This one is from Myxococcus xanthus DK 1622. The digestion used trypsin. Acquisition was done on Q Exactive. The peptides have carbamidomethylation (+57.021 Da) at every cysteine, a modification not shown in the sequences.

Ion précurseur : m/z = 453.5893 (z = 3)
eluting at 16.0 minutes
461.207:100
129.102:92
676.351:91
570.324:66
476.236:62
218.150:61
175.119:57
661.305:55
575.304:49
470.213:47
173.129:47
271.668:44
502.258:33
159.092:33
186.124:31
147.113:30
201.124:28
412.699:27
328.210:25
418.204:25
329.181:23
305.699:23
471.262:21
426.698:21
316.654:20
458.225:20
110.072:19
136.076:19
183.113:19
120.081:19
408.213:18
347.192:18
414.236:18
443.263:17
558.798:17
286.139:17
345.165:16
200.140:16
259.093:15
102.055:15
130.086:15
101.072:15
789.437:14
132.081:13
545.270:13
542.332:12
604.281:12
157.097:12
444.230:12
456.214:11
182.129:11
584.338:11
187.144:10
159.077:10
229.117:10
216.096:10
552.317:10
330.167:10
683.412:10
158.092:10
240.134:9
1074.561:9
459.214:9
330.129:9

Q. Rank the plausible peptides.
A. VGKEGVITVEEAK (prob. 99%)

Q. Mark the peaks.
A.
mz,ion
102.055,imm E
129.102,a2+
130.086,y1-NH3+
147.113,y1+
157.097,b2+
186.124,GK internal
200.140,y2-H2O+
201.124,y2-NH3+
218.150,y2+
229.117,VE internal
259.093,EE internal
286.139,EGV internal
329.181,y3-H2O+
330.129,EEA internal
330.167,y3-NH3+
347.192,y3+
414.236,b4+
458.225,y4-H2O+
459.214,y4-NH3+
476.236,y4+
542.332,a6+
552.317,b6-H2O+
570.324,b6+
575.304,y5+
676.351,y6+
683.412,b7+
789.437,y7+
1074.561,y10+

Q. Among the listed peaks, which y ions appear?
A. y1, y2, y3, y4, y5, y6, y7 and y10.